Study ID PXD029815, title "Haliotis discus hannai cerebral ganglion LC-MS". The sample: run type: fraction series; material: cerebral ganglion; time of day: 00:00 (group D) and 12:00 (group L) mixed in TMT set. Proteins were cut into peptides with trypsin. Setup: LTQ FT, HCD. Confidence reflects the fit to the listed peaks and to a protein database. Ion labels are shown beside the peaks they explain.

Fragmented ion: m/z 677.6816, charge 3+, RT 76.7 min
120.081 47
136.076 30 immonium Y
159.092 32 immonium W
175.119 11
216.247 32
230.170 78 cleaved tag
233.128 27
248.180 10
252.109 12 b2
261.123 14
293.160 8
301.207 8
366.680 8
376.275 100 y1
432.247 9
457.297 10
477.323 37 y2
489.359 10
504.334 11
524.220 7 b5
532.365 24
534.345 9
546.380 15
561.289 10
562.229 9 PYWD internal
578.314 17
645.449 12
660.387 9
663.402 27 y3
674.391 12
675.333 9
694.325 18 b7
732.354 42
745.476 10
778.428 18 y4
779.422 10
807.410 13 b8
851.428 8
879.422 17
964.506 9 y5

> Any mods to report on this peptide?
Yes. Modification entry: a TMT 6/10/11-plex tag on K15.

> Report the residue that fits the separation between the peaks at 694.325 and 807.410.
Subtraction gives 113.085, which matches the residue mass of leucine or isoleucine (L/I) (113.084).

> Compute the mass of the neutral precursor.
2030.023 Da, obtained as 3 × (m/z − 1.00728).

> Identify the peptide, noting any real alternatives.
NHGSQIGIPYWDWTK(+229.16) (99%)

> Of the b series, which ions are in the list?
b2, b5, b7 and b8.

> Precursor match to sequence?
From the calculated m/z, 677.6810, an error of +0.8 ppm follows.

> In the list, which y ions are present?
y1, y2, y3, y4 and y5.

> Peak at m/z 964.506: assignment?
m/z 964.506: y5, the last 5 residues (WDWTK), charge 1+.